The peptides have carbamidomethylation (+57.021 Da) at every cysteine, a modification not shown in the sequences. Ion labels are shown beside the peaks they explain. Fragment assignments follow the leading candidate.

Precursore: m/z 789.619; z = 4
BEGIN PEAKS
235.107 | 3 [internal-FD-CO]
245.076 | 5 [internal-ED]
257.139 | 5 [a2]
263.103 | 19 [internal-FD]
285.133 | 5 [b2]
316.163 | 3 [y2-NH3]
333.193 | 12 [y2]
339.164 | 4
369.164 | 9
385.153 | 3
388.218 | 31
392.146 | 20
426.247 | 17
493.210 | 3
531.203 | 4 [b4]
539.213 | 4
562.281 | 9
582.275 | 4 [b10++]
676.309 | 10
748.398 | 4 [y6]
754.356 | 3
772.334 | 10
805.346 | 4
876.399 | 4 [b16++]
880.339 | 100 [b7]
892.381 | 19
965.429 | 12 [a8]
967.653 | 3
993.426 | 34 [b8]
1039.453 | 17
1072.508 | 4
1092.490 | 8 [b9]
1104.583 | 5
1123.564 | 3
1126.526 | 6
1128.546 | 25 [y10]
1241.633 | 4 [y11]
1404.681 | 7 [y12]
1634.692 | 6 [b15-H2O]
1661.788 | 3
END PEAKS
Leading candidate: HFDMPHDIVASEDGTVYIGDAHTNTVWK, fairly high
Chemical formula: C140H203N37O45S; Monoisotopic mass: 3154.4454 Da; Organism: Homo sapiens

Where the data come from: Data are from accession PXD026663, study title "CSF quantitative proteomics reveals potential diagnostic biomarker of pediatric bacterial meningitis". The sample analysed here came from Homo sapiens. Conditions of this sample: material: cerebrospinal fluid. Proteins were digested with trypsin. Source instrument: Q Exactive. Where isotope peaks gave a fragment's charge, it was converted to its singly charged m/z.